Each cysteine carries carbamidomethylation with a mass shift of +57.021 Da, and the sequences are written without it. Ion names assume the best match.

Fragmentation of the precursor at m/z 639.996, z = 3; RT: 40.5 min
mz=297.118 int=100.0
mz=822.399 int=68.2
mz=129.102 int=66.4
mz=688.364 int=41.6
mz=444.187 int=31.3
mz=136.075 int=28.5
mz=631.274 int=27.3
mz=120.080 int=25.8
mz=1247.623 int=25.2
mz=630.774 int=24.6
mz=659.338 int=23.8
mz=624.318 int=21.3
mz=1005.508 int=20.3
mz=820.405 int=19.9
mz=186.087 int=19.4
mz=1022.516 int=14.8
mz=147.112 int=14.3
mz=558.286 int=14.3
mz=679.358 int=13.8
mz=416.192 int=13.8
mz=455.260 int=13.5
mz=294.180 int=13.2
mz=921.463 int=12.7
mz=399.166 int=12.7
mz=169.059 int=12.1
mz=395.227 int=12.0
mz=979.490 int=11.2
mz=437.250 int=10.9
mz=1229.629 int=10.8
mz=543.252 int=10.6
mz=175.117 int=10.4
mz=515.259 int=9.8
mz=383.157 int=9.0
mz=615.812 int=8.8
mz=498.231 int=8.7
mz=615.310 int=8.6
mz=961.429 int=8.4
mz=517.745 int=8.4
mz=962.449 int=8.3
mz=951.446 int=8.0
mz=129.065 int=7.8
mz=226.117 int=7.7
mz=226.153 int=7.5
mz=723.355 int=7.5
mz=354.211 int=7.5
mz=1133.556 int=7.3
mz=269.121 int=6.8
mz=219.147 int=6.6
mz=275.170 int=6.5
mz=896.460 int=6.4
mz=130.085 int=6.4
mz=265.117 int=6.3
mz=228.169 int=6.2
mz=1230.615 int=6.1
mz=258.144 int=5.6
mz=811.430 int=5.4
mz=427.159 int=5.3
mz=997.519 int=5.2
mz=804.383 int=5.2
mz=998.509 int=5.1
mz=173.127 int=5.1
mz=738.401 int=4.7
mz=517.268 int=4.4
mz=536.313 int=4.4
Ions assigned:
120.08 imm(F)
129.10 y1-H2O
130.09 y1-NH3
136.08 imm(Y)
147.11 y1
169.06 b2
186.09 internal GQ
226.12 internal PQ
226.15 internal KP
228.17 internal VK
265.12 internal YT
269.12 a3
294.18 y2
297.12 b3
354.21 internal KPQ
395.23 y3
416.19 a4
427.16 b4-NH3
444.19 b4
455.26 internal KPQT
515.26 a5
543.25 b5
558.29 y4
615.31 y10-H2O²⁺
615.81 y10-H2O²⁺+i
624.32 y10²⁺
659.34 y5
679.36 y11-H2O²⁺
688.36 y11²⁺
804.38 y6-H2O
811.43 y13²⁺
822.40 y6
896.46 b8
921.46 y7
979.49 b9-H2O
1022.52 y8
1133.56 y9-NH3
1247.62 y10
Sequence: [Glu->pyro-Glu]-EGQFVKPQTVYTYTFK
Certainty: 75%
Other possibilities: none of these, 25%

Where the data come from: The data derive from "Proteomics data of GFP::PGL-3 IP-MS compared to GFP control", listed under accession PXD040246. Organism of origin: Caenorhabditis elegans. The sample: material: embryos; treatment: heat stress (26 °C); extract: GFP-Trap immunoprecipitation. Digested with trypsin. The instrument in this experiment was Orbitrap Exploris 480; ions were fragmented by HCD.